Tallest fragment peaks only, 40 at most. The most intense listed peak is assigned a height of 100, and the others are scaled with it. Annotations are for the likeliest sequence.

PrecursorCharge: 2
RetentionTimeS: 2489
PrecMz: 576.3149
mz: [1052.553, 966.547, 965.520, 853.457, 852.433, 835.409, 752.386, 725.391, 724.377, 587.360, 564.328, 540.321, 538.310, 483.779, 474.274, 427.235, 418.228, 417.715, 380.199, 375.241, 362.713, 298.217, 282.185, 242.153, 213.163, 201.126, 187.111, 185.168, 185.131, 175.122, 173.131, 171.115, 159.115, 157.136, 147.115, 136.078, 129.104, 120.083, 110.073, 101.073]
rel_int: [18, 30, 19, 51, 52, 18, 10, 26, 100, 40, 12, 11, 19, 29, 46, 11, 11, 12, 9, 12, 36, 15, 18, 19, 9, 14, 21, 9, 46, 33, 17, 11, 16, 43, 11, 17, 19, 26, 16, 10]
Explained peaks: {"175.122": "y1", "375.241": "y3", "538.310": "y4", "724.377": "y6", "852.433": "y7", "965.520": "y8", "1052.553": "y9", "187.111": "b2", "835.409": "y7-NH3", "417.715": "y7-H2O(2+)", "282.185": "b3-H2O", "159.115": "a2", "101.073": "Q immonium", "136.078": "Y immonium"}
Proposed sequence: VSLQGEYSIR
ID confidence: 99%
Lower-ranked matches: nothing close
Molecular formula: C50H82N14O17; Monoisotopic mass: 1150.5982 Da; Protein: Transcription-repair-coupling factor (mfd, A0A2X0SDE7); Species: Brochothrix thermosphacta

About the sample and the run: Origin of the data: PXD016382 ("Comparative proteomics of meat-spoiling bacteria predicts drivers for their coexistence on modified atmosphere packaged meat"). Sample conditions: material: bacterial cells; medium: meat simulation medium; time: exponential growth phase. Enzymatic digestion was performed using trypsin. Peptides were fragmented with HCD and the spectra were recorded on Q Exactive HF-X.